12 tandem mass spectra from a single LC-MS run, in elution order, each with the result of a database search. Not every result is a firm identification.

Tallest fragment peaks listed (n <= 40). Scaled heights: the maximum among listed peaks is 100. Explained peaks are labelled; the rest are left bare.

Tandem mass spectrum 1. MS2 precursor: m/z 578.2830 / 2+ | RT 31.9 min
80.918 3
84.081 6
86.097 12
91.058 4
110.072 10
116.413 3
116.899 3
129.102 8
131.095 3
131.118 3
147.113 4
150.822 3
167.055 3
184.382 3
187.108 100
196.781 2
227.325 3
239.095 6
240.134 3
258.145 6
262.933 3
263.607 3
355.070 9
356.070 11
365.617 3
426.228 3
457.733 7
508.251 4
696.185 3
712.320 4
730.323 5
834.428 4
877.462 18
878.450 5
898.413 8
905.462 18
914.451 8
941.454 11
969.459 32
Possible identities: none found

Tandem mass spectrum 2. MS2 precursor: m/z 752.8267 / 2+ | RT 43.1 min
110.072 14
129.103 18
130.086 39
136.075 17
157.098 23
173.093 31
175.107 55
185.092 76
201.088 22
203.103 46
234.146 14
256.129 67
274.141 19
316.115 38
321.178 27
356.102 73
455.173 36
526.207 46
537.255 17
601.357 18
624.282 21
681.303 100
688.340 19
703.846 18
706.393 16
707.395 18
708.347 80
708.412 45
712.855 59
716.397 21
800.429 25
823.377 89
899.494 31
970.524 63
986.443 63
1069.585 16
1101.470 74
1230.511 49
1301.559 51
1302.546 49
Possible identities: no peptide assigned

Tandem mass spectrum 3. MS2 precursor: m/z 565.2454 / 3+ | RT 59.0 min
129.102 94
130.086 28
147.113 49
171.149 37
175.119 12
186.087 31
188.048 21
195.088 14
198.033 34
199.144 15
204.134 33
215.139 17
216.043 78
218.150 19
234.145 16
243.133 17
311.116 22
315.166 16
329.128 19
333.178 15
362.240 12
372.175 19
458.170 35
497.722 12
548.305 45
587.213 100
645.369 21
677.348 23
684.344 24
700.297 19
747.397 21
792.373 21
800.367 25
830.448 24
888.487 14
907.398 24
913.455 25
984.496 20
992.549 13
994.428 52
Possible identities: unidentified

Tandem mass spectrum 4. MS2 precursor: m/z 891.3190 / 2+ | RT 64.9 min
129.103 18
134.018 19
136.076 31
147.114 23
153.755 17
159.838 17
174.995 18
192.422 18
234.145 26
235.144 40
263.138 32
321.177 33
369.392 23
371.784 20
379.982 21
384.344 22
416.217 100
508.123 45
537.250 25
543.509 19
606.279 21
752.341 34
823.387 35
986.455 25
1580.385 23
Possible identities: no peptide assigned

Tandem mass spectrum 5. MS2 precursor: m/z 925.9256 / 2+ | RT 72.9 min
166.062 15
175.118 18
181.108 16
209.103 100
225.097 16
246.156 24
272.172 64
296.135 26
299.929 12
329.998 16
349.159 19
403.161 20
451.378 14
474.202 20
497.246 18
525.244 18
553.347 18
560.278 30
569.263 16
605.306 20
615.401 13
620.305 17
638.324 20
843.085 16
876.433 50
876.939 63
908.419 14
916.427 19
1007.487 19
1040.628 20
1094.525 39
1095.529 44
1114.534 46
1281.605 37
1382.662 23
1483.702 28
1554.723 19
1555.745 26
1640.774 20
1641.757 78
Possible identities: not identified

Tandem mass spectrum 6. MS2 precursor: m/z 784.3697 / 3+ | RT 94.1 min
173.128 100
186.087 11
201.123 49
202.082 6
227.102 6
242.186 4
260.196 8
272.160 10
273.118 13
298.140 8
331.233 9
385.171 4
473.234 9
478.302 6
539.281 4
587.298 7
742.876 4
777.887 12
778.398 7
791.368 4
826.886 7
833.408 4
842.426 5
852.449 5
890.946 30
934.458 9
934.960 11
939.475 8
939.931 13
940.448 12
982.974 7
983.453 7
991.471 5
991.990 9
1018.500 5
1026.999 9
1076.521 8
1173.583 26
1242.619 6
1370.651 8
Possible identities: no peptide assigned

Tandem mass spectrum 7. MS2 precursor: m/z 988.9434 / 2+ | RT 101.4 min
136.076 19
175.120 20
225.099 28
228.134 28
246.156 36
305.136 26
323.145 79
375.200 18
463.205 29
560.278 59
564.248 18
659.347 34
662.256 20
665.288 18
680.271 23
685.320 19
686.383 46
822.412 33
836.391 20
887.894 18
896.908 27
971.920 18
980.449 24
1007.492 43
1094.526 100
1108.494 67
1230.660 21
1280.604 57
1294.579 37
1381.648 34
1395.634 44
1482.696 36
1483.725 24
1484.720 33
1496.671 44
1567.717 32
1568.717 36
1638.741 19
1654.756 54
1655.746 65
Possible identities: none found

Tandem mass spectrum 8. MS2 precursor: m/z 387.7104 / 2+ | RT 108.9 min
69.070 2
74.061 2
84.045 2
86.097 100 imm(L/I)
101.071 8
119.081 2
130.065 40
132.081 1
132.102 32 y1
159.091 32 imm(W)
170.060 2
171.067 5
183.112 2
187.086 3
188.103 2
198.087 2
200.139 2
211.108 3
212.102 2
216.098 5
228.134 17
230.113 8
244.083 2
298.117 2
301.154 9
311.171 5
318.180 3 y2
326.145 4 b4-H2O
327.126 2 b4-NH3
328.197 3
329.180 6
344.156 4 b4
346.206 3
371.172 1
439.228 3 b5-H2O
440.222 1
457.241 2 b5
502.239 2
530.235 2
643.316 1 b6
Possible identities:
- ASNAIWL | 0.35

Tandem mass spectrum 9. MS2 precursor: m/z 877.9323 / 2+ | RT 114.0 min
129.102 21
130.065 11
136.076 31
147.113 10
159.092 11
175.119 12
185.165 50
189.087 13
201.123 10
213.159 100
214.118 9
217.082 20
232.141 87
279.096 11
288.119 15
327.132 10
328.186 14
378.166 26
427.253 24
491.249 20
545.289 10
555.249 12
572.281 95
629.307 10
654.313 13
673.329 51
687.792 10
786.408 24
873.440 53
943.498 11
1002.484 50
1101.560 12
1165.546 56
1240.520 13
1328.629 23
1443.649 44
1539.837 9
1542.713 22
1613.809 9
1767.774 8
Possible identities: no confident match

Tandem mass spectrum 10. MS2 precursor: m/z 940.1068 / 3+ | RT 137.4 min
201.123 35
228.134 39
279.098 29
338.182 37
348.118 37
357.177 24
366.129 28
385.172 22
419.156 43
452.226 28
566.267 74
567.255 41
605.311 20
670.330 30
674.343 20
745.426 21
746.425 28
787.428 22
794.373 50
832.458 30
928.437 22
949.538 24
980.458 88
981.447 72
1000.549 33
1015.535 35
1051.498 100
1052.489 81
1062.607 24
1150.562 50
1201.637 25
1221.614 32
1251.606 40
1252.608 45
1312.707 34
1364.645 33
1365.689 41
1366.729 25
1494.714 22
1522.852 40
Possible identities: no peptide assigned

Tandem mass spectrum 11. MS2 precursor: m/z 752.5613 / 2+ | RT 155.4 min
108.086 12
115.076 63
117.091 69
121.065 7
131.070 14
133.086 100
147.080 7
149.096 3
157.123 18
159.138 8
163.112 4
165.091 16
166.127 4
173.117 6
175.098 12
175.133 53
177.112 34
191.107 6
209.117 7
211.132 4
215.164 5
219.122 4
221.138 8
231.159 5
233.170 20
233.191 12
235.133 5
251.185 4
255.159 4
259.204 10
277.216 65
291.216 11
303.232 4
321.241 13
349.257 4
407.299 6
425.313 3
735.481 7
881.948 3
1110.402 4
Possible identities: no confident match

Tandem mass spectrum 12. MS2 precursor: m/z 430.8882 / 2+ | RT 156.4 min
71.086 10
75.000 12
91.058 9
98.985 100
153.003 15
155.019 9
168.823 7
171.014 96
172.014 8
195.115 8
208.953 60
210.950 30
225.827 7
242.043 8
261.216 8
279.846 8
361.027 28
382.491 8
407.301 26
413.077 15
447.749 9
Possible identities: no confident match

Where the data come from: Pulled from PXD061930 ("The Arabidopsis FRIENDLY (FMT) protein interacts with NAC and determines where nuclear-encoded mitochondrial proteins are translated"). Source species: Arabidopsis thaliana. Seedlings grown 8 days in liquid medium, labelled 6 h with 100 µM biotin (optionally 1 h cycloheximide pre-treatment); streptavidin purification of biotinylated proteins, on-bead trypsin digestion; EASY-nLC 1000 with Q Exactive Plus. Experimental condition: material: seedlings; time: 8 days growth, 6 h biotin labelling; medium: liquid medium; extract: streptavidin-purified biotinylated proteins, on-bead trypsin digest. The peptides come from proteins digested with trypsin. The instrument used was Q Exactive Plus.